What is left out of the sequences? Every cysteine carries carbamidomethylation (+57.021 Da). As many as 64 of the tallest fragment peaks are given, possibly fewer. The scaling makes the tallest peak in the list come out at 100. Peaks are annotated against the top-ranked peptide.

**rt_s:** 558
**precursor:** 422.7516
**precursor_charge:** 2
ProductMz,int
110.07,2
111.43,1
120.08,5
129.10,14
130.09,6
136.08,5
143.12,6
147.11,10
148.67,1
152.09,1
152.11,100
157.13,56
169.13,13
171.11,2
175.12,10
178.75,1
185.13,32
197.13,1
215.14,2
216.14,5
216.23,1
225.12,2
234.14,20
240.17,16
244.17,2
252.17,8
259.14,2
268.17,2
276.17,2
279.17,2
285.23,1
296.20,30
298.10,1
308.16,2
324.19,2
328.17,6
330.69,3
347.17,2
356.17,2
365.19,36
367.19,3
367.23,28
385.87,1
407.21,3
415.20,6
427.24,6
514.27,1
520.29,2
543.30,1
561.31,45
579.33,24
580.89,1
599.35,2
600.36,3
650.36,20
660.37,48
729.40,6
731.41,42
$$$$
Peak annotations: y(1) +K = 147.11; y(2) +S = 234.14; y(3) +M = 365.19; y(4) +K(cr) = 561.31; y(5) +V = 660.37; y(5)^2 = 330.69; y(6) +A = 731.41; b(2) +LA = 185.13; y(1)-H2O = 129.10; y(1)-NH3 = 130.09; y(2)-H2O = 216.14; y(3)-H2O = 347.17; y(4)-H2O = 543.30; a(2) = 157.13; int(AV-CO) = 143.12; int(AV) = 171.11; int(VK(cr)) = 296.20; int(K(cr)M) = 328.17; int(AVK(cr)) = 367.23; int(K(cr)MS) = 415.20; int(VK(cr)M) = 427.24; int(VK(cr)MS) = 514.27
Proposed peptides:
1) LAVK(cr)MSK (confidence 99%)
Mods: crotonylation on K4 | Calculated monoisotopic mass: 843.4888 Da | Mass error: -0.2 ppm | Share of listed intensity explained: 62% | Protein: Aspartate ammonia-lyase (aspA, Q8XDS0) | Taxon: Escherichia coli | Precursor neutral mass: 843.489 Da | Order taken from the database: none

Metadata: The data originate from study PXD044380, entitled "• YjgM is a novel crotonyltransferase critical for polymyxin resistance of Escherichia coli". organism=Escherichia coli. The sample: material: whole-cell protein; genotype: wild type; extract: crotonyl-lysine peptide enrichment. Digestion protease: trypsin. Mass spectrometer Q Exactive, fragmentation HCD.